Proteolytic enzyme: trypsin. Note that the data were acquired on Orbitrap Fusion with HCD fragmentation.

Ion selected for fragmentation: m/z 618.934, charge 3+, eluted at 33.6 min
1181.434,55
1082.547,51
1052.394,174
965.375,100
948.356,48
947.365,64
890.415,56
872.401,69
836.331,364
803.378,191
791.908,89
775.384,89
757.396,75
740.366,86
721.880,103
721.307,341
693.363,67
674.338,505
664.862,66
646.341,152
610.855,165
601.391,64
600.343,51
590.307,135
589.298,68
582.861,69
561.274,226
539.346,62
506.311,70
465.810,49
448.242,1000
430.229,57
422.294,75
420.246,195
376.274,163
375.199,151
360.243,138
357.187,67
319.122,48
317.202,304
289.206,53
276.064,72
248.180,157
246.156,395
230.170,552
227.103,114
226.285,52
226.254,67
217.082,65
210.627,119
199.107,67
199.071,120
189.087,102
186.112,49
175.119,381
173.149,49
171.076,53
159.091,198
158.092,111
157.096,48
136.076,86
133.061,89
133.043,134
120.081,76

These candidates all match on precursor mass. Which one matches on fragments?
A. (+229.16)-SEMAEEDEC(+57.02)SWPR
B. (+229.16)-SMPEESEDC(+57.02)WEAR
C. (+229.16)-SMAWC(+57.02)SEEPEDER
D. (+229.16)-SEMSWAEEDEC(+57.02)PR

Option B, (+229.16)-SMPEESEDC(+57.02)WEAR. Match counts for b and y ions: 2 for A, 12 for B, 3 for C and 2 for D.

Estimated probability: 0.99
Peak identities:
133.043,immonium C(cam)
158.092,y1-NH3+
159.091,immonium W
175.119,y1+
189.087,int. ES-CO
199.071,int. ES-H2O
199.107,int. PE-CO
217.082,int. ES
227.103,int. PE
230.170,cleaved tag
246.156,y2+
276.064,int. DC(+57.02)
289.206,a1+
317.202,b1+
357.187,y3-H2O+
375.199,y3+
420.246,a2+
430.229,b2-H2O+
448.242,b2+
561.274,y4+
646.341,a4+
674.338,b4+
721.307,y5+
775.384,a5+
803.378,b5+
836.331,y6+
872.401,b6-H2O+
890.415,b6+
947.365,y7-H2O+
948.356,y7-NH3+
965.375,y7+